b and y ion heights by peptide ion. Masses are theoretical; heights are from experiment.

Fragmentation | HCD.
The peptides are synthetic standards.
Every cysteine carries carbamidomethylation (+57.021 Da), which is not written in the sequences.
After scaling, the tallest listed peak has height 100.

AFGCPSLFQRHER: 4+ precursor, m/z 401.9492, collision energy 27
175.119	6	y1
219.113	7	b2
276.134	1	b3
363.194	3	y5 2+
390.544	14	y9 3+
436.165	2	b4
436.728	24	y6 2+
441.220	1	y3
443.888	2	y10 3+
493.270	21	y7 2+
536.786	17	y8 2+
585.312	100	y9 2+
620.250	2	b6
665.328	5	y10 2+
693.838	10	y11 2+

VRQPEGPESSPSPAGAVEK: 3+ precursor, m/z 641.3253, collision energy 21
256.177	3	b2
276.155	2	y2
336.190	9	y7 2+
375.224	1	y3
382.706	3	b7 2+
384.235	4	b3
428.232	72	y9 2+
447.227	21	b8 2+
471.748	11	y10 2+
490.743	17	b9 2+
515.264	4	y11 2+
534.259	43	b10 2+
582.786	3	b11 2+
610.331	9	b5
626.302	11	b12 2+
628.312	4	y13 2+
656.823	5	y14 2+
667.352	8	b6
671.372	21	y7
758.404	9	y8
769.870	3	y16 2+
774.376	3	b16 2+
823.910	2	b17 2+
833.900	1	y17 2+
855.457	100	y9
888.432	2	b18 2+
893.448	9	b8
942.489	8	y10
980.480	6	b9
1029.521	7	y11
1067.512	24	b10
1251.596	2	b12

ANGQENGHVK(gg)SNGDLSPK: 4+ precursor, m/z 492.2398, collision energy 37
147.113	33	y1
186.087	33	b2
243.109	14	b3
244.166	100	y2
331.198	37	y3
444.282	28	y4
559.309	7	y5
616.330	27	y6
648.339	6	y11 2+
676.849	11	y12 2+
730.373	14	y7
733.871	11	y13 2+
798.392	7	y14 2+
817.405	27	y8
1059.543	11	y9
1158.611	7	y10